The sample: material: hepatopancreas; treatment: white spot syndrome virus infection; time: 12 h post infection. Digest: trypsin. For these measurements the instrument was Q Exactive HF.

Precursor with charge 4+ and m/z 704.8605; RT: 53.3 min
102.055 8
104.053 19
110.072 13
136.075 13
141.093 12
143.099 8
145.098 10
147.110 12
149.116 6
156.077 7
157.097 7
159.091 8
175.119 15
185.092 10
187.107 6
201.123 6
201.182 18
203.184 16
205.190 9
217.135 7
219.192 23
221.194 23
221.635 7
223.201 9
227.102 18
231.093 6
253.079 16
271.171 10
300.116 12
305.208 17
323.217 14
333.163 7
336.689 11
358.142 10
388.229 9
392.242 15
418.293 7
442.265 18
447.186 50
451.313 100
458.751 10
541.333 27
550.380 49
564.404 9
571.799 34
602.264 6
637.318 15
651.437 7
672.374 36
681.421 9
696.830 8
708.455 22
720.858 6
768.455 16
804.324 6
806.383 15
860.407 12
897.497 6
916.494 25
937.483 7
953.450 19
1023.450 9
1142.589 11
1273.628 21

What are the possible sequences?
(+304.21)-HVMPFPEMPSFDVTESMVK(+304.21) (very strong)

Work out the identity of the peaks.
* 451.313 = y1
* 550.380 = y2
* 681.421 = y3
* 768.455 = y4
* 897.497 = y5
* 442.265 = b1
* 221.635 = b1^2+
* 541.333 = b2
* 271.171 = b2^2+
* 672.374 = b3
* 336.689 = b3^2+
* 916.494 = b5
* 458.751 = b5^2+
* 1142.589 = b7
* 571.799 = b7^2+
* 1273.628 = b8
* 637.318 = b8^2+
* 860.407 = b12^2+
* 157.097 = PS-CO internal
* 185.092 = PS internal
* 201.123 = VT internal
* 227.102 = PE internal
* 358.142 = PEM internal
* 447.186 = PSFD internal
* 102.055 = immonium E
* 104.053 = immonium M
* 110.072 = immonium H
* 305.208 = whole tag

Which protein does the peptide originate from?
Angiotensin-converting enzyme (C7M84_002895, A0A3R7PPB7), residues 246 to 264.

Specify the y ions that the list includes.
y1, y2, y3, y4 and y5.

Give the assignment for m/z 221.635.
mz=221.635; ion=b1^2+; description=the first residue (H), charge 2+

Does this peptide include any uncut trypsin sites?
No site was missed.